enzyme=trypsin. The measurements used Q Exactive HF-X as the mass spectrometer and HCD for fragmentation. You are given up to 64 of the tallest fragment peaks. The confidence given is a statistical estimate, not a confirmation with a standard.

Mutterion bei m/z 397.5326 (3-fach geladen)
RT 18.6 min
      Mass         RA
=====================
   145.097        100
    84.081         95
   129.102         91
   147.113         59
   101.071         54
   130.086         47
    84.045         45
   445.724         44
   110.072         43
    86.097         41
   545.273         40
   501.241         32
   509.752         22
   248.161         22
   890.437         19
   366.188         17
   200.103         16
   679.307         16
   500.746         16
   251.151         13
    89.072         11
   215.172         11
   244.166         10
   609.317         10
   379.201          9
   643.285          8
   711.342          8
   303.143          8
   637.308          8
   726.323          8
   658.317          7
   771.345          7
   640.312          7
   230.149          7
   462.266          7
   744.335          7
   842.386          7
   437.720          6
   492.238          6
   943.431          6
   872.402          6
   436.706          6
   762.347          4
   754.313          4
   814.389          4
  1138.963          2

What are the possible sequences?
TAQPREEMTK
Confidence: 99%

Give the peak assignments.
imm. E-18 = 84.045; imm. K-17 = 84.081; imm. Q = 101.071; y1-18 = 129.102; y1-17 = 130.086; a2 = 145.097; y1 = 147.113; AQ internal = 200.103; y2-18 = 230.149; y2 = 248.161; y3 = 379.201; y7^2+ = 445.724; y8-18^2+ = 500.746; y8-17^2+ = 501.241; y8^2+ = 509.752; y9^2+ = 545.273; PREEM internal = 643.285; PREEMT internal = 744.335; y7 = 890.437; b8 = 943.431

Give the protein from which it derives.
RNA binding motif protein 6 (Rbm6, S4R1W5), residues 927 to 936.

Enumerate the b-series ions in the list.
b8.

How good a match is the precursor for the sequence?
The error is -0.1 ppm relative to the theoretical m/z of 397.5327.

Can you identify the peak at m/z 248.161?
The peak at m/z 248.161 belongs to y2, i.e. the last 2 residues (TK), charge 1+.